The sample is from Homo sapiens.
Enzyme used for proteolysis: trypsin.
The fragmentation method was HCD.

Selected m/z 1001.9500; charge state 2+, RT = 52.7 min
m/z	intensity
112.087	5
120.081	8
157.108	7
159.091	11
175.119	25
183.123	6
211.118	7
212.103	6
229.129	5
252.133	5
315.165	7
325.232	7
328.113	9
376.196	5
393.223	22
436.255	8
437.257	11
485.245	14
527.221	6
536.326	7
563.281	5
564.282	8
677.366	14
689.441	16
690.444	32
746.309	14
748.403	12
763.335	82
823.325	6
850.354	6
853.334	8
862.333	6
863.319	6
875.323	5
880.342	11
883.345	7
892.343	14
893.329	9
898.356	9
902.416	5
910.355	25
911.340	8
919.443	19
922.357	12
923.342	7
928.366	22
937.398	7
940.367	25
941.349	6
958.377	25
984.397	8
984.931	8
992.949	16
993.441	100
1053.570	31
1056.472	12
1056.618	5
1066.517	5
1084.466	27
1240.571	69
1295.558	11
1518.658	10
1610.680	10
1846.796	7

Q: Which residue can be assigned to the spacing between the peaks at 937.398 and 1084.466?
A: The difference is 147.068, which corresponds to phenylalanine (F), residue mass 147.068.

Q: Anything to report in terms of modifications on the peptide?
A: No, none.

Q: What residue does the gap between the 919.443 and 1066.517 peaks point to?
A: The distance between the peaks is 147.074, which fits the residue mass of phenylalanine (F), 147.068.

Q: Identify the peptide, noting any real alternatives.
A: RAQEYDSSFPNWEFAR - 0.99

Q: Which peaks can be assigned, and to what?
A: 112.087 (imm. R-NH3); 120.081 (imm. F); 157.108 (y(1)-H2O); 159.091 (imm. W); 175.119 (y(1)); 211.118 (b(2)-NH3); 212.103 (internal-PN); 229.129 (y(2)-NH3); 376.196 (y(3)-NH3); 393.223 (y(3)); 485.245 (b(4)); 527.221 (internal-PNWE); 746.309 (b(6)-NH3); 763.335 (b(6)); 902.416 (y(7)-NH3); 919.443 (y(7)); 937.398 (b(8)); 992.949 (parent-H2O++); 993.441 (parent-NH3++); 1056.472 (a(9)); 1066.517 (y(8)); 1084.466 (b(9)); 1240.571 (y(10)); 1295.558 (b(11)); 1518.658 (y(12)); 1610.680 (b(13)); 1846.796 (y(15))

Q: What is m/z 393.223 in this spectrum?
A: m/z 393.223 is y(3): the last 3 residues (FAR), charge 1+.

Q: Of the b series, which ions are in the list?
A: b4, b6, b8, b9, b11 and b13.

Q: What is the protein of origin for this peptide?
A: Kinesin-like protein KIF2C (KIF2C, Q99661), residues 219 to 234.

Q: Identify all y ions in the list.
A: y1, y3, y7, y8, y10, y12 and y15.